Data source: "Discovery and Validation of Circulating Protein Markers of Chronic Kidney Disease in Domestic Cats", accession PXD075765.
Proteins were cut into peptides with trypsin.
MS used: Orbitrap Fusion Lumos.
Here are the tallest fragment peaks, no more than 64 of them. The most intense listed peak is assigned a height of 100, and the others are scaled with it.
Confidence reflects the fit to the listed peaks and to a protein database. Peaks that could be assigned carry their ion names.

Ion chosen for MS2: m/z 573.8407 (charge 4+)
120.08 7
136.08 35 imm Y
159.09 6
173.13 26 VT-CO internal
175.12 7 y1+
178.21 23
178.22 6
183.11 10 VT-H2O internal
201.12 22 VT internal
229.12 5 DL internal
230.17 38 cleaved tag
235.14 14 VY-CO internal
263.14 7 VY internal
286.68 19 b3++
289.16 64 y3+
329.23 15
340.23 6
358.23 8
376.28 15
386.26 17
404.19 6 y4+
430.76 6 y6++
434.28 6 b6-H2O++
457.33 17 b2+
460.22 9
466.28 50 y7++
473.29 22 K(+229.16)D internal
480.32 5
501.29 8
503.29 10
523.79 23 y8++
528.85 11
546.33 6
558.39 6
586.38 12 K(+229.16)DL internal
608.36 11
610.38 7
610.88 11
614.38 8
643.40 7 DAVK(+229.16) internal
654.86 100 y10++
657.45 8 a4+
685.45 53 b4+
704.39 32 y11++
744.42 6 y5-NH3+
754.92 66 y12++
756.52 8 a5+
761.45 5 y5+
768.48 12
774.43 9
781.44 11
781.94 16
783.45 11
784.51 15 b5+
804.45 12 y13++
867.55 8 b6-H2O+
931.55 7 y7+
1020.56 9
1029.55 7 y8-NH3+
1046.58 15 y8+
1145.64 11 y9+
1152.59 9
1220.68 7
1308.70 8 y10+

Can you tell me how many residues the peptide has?
Residue count: 17.

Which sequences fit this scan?
VK(+229.16)DLVTVYVDAVK(+229.16)DGGR (0.99)

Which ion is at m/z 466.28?
The ion observed at m/z 466.28 is y7++. It represents the last 7 residues (AVKDGGR), charge 2+.

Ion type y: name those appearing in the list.
y1, y3, y4, y5, y6, y7, y8, y9, y10, y11, y12 and y13.